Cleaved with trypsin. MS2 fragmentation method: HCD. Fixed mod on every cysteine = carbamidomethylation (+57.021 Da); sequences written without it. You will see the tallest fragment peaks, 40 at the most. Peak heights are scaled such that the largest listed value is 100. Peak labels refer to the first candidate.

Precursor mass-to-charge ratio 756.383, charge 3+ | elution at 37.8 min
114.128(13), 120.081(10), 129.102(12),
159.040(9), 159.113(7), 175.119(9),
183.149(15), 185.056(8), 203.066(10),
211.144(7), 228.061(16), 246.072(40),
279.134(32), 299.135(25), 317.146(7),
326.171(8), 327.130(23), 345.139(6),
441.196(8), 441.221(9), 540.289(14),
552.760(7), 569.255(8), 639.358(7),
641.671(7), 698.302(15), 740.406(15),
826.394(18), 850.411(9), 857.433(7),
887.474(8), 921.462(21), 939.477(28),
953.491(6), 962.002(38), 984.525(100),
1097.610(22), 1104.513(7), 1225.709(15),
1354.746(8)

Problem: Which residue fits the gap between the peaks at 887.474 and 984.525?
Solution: The difference is 97.051, which corresponds to proline (P), residue mass 97.053.

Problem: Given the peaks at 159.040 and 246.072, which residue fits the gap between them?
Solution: Taking the difference yields 87.032, in agreement with serine (S), residue mass 87.032.

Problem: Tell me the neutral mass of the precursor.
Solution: It comes to 2266.127 Da, via (m/z − 1.00728) × 3.

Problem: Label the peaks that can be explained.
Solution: 175.119 y1 +R | 441.221 y3 +HE | 540.289 y4 +V | 639.358 y5 +V | 740.406 y6 +T | 887.474 y7 +F | 984.525 y8 +P | 1097.610 y9 +L | 1225.709 y10 +K | 1354.746 y11 +E | 962.002 y16²⁺ | 641.671 y16³⁺ | 159.040 b1 +(+43.01)-D | 246.072 b2 +S | 345.139 b3 +V | 953.491 y16-NH3²⁺ | 228.061 b2-H2O | 327.130 b3-H2O | 317.146 a3 | 183.149 internal-PL-CO | 211.144 internal-PL | 326.171 internal-PLD | 441.196 internal-PLDD | 569.255 internal-PLDDQ | 698.302 internal-PLDDQE | 120.081 imm. F

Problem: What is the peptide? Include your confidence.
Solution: (+43.01)-DSVPLDDQEKLPFTVVHER, probability 0.90